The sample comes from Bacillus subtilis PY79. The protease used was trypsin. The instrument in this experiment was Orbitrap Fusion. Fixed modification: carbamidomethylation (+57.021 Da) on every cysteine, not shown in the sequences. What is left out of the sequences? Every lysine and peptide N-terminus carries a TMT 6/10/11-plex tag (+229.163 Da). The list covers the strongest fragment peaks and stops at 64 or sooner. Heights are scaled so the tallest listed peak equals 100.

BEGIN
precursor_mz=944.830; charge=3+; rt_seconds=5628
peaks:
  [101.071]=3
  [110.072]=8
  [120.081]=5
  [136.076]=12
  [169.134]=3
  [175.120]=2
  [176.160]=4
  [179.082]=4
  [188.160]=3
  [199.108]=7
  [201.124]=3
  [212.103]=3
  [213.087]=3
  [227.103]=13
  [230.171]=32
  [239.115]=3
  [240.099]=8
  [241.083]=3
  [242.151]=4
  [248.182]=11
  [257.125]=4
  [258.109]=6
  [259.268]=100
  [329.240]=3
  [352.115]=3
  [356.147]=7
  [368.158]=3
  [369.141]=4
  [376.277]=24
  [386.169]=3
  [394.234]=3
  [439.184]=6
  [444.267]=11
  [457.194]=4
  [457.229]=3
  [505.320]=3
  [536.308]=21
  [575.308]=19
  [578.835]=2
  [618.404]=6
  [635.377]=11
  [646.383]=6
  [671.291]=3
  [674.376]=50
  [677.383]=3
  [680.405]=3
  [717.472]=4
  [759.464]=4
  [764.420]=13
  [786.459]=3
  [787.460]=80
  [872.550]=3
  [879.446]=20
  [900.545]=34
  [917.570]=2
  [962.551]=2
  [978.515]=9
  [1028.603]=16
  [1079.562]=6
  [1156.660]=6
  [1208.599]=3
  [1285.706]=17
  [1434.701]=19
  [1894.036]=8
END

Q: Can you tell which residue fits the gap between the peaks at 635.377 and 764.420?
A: Here the gap is 129.043, a match for glutamate (E) with its residue mass of 129.043.

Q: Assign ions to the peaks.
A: 376.277: y1 +K, 536.308: y2 +C, 635.377: y3 +V, 764.420: y4 +E, 879.446: y5 +D, 978.515: y6 +V, 1079.562: y7 +T, 1208.599: y8 +E, 1434.701: y10 +PE, 329.240: b1 +V, 444.267: b2 +D, 575.308: b3 +M, 674.376: b4 +V, 787.460: b5 +L, 900.545: b6 +I, 1028.603: b7 +Q, 1156.660: b8 +Q, 1285.706: b9 +E, 646.383: a4, 759.464: a5, 872.550: a6, 199.108: int. PE-CO, 201.124: int. TV, 227.103: int. PE, 240.099: int. QE-H2O, 242.151: int. IQ, 257.125: int. QQ, 258.109: int. QE, 356.147: int. PEE, 368.158: int. QQE-H2O, 386.169: int. QQE, 457.194: int. PEET, 671.291: int. PEETVD, 101.071: Q immonium, 230.171: tag ion

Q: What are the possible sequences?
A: VDMVLIQQEIPEETVDEVCK
Confidence in the match: 0.99

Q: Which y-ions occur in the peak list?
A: y1, y2, y3, y4, y5, y6, y7, y8 and y10.

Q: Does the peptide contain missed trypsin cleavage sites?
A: None present.

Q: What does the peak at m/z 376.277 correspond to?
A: It is y1 at m/z 376.277: the last residue (K), charge 1+.